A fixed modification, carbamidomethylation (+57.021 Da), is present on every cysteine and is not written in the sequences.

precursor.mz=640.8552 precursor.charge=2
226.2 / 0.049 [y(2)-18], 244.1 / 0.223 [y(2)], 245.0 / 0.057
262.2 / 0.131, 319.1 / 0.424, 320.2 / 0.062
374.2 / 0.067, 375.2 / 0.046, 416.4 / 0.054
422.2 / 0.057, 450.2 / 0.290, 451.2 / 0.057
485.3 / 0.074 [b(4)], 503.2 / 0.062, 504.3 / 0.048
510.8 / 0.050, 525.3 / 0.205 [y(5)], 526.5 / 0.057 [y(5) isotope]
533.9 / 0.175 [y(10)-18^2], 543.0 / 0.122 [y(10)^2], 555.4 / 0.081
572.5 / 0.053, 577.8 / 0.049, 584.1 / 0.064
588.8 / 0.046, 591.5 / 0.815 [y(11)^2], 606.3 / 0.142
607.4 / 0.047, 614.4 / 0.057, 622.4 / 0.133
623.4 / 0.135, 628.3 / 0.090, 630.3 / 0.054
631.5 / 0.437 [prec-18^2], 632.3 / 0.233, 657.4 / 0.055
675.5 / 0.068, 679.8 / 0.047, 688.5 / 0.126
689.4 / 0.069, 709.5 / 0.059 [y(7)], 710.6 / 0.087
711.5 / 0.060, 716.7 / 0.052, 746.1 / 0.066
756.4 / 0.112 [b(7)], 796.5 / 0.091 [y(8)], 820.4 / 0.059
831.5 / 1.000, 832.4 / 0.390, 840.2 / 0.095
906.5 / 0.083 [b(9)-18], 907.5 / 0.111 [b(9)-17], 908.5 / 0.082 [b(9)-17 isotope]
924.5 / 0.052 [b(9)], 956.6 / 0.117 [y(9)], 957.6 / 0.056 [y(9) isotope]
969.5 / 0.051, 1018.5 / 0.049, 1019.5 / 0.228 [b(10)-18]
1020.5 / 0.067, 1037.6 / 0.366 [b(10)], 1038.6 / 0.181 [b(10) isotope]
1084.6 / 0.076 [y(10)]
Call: VPQCSALPAIPK
Match probability: 0.99
Not ruled out: none found
Chemical formula: C57H97N15O16S; Calculated mass: 1279.6958 Da; Precursor error: +0.0 ppm; Share of listed intensity explained: 43%; Backbone bonds with an ion: 8 of 11; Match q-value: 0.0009; Protein: Putative copper assimilation accessory protein (CTR3, A8IAT7); Residues: 565-576; Protein's organism: Chlamydomonas reinhardtii; Measured neutral mass: 1279.696 Da; Residues whose order the peaks leave open: A6-L7, P8-A9, P11-K12

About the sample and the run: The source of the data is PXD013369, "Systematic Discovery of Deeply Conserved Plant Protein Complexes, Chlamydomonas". Organism(s): Chlamydomonas reinhardtii. Sample details: run type: fraction series; strain: UTEX 2337 (cell wall-less); material: whole cells; extract: nuclear extract (CelLytic PN kit); method: size exclusion fractionation (BioSep-SEC-s4000), Orbitrap Fusion; fraction: 27. Digestion enzyme: trypsin. Expect fragment mass errors of up to 0.5 m/z.